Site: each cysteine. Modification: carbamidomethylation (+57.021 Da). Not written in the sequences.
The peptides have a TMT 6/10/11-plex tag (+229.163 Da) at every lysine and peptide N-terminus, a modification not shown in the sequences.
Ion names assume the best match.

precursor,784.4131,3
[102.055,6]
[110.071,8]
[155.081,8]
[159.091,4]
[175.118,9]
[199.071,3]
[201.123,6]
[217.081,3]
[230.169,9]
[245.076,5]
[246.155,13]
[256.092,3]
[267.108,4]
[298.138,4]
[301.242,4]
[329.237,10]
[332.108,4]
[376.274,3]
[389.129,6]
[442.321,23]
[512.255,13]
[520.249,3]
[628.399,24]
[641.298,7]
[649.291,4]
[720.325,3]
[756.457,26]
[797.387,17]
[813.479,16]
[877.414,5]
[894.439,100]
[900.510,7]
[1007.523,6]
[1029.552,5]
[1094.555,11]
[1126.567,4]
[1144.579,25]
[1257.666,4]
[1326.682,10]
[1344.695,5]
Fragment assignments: 102.055 is imm E | 110.071 is imm H | 155.081 is internal-PG | 159.091 is imm W | 175.118 is y1 | 199.071 is internal-SE-H2O | 201.123 is internal-LS | 217.081 is internal-SE | 230.169 is tag ion | 245.076 is internal-ED | 246.155 is y2 | 267.108 is internal-EH | 301.242 is a1 | 329.237 is b1 | 332.108 is internal-SED | 389.129 is internal-GSED | 442.321 is b2 | 512.255 is y4 | 520.249 is internal-PGVEH | 628.399 is b3 | 641.298 is y5 | 649.291 is internal-PGVEHE | 756.457 is b4 | 797.387 is y7 | 813.479 is b5 | 877.414 is y8-NH3 | 894.439 is y8 | 900.510 is b6 | 1007.523 is y9 | 1029.552 is b7 | 1094.555 is y10 | 1126.567 is b8-H2O | 1144.579 is b8 | 1257.666 is b9 | 1326.682 is b10-H2O | 1344.695 is b10
Candidate: VLWQGSEDLSLPGVEHEAR
Confidence: 99%
Modifications: only the fixed ones
Molecular formula: C101[13C]4H164N27[15N]O33
Error: +2.3 ppm
Intensity explained: 97%
Backbone bonds with an ion: 16 of 18
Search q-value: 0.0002
From protein: Phosphodiesterase delta-like protein (NEMVEDRAFT_v1g189274, A7SFK7)
Position in protein: 29-47

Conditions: The sample was sourced from Nematostella vectensis. Recorded for this sample: material: decellularized mesoglea (extracellular matrix). The digestion used trypsin. MS instrument: Q Exactive.